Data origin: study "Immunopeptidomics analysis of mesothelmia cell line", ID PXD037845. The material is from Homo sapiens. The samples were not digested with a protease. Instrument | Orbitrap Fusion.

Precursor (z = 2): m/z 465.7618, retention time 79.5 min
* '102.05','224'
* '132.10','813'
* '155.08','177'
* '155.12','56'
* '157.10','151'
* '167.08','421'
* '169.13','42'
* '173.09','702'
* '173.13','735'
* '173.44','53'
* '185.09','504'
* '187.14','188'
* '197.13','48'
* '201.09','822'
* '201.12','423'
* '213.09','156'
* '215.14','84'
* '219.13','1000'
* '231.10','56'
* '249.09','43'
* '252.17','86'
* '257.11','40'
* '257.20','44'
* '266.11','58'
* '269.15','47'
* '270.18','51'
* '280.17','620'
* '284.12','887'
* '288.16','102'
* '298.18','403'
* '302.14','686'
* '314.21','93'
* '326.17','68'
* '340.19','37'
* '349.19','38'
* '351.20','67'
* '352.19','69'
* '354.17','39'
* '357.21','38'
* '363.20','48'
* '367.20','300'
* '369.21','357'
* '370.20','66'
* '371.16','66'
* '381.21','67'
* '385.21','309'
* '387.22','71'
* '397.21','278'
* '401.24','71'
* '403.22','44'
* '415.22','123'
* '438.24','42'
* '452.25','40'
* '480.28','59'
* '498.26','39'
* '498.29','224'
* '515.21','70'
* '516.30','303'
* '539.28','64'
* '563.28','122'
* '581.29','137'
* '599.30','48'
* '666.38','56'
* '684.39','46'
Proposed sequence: AETLPSLSI
How sure: 0.99
Elemental formula: C41H71N9O15
Precursor mass error: +2.2 ppm
Intensity explained: 75%
Assignments:
* '102.05','224' (immonium E)
* '132.10','813' (y1)
* '155.08','177' (n/a)
* '155.12','56' (n/a)
* '157.10','151' (int(PS-CO))
* '167.08','421' (int(PS-H2O))
* '169.13','42' (n/a)
* '173.09','702' (a2)
* '173.13','735' (n/a)
* '173.44','53' (n/a)
* '185.09','504' (int(PS))
* '187.14','188' (int(TL-CO))
* '197.13','48' (int(TL-H2O))
* '201.09','822' (b2)
* '201.12','423' (y2-H2O)
* '213.09','156' (int(ET-H2O))
* '215.14','84' (int(TL))
* '219.13','1000' (y2)
* '231.10','56' (int(ET))
* '249.09','43' (n/a)
* '252.17','86' (n/a)
* '257.11','40' (n/a)
* '257.20','44' (n/a)
* '266.11','58' (n/a)
* '269.15','47' (n/a)
* '270.18','51' (n/a)
* '280.17','620' (int(LPS-H2O))
* '284.12','887' (b3-H2O)
* '288.16','102' (int(SLS))
* '298.18','403' (int(LPS))
* '302.14','686' (b3)
* '314.21','93' (y3-H2O)
* '326.17','68' (n/a)
* '340.19','37' (n/a)
* '349.19','38' (n/a)
* '351.20','67' (n/a)
* '352.19','69' (n/a)
* '354.17','39' (n/a)
* '357.21','38' (n/a)
* '363.20','48' (n/a)
* '367.20','300' (n/a)
* '369.21','357' (n/a)
* '370.20','66' (n/a)
* '371.16','66' (n/a)
* '381.21','67' (n/a)
* '385.21','309' (int(PSLS))
* '387.22','71' (a4)
* '397.21','278' (b4-H2O)
* '401.24','71' (y4-H2O)
* '403.22','44' (n/a)
* '415.22','123' (b4)
* '438.24','42' (n/a)
* '452.25','40' (n/a)
* '480.28','59' (n/a)
* '498.26','39' (n/a)
* '498.29','224' (y5-H2O)
* '515.21','70' (n/a)
* '516.30','303' (y5)
* '539.28','64' (n/a)
* '563.28','122' (n/a)
* '581.29','137' (b6-H2O)
* '599.30','48' (b6)
* '666.38','56' (n/a)
* '684.39','46' (n/a)